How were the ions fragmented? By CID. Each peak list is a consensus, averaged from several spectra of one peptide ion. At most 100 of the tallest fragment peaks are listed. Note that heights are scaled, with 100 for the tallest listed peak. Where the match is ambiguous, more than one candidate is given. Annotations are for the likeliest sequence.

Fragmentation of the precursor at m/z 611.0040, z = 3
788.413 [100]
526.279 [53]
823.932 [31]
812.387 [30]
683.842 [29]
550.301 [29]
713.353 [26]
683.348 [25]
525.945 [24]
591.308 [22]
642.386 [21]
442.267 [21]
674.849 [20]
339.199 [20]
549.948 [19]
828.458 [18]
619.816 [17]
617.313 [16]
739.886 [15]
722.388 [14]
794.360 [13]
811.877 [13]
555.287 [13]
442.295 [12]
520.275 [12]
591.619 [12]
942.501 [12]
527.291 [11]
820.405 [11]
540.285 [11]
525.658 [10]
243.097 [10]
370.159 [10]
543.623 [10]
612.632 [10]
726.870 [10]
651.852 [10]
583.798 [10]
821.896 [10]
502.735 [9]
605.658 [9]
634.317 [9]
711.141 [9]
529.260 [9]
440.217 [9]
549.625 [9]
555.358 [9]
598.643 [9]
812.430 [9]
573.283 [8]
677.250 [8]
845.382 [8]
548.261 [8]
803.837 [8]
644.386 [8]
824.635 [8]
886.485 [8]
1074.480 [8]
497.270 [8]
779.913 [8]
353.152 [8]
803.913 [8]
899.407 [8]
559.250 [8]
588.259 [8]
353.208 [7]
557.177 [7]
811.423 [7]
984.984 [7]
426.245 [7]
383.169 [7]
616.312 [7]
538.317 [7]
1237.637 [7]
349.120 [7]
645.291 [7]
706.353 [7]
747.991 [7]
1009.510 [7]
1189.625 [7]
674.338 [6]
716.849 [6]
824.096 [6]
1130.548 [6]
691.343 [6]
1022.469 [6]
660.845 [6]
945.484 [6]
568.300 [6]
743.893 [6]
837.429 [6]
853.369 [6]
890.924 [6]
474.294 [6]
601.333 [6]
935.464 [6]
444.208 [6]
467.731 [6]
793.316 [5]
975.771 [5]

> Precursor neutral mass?
1829.990 Da, from (m/z − 1.00728) × 3.

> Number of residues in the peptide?
Length: 18 residues.

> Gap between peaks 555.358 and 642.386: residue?
Measured gap 87.028 versus residue mass 87.032: a match to serine (S).

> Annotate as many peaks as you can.
mz,ion
442.267,y4
555.358,y5
642.386,y6
828.458,y7
942.501,y9
540.285,y10++
583.798,y11++
1237.637,y12
683.348,y13++
739.886,y14++
788.413,y15++
525.945,y15+++
823.932,y16++
549.625,y16+++
353.208,b4
1189.625,b12
743.893,b15++
538.317,y5-NH3
811.423,y7-NH3
674.338,y13-H2O++
674.849,y13-NH3++
779.913,y15-NH3++
820.405,b17-NH3++
339.199,int(PLQ)
353.152,int(ASHG)
497.270,int(PLQAS)
634.317,int(PLQASH)
683.842,y13++ M+1

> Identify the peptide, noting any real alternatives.
- ALAPLQASHGGWSLPVAR (0.99)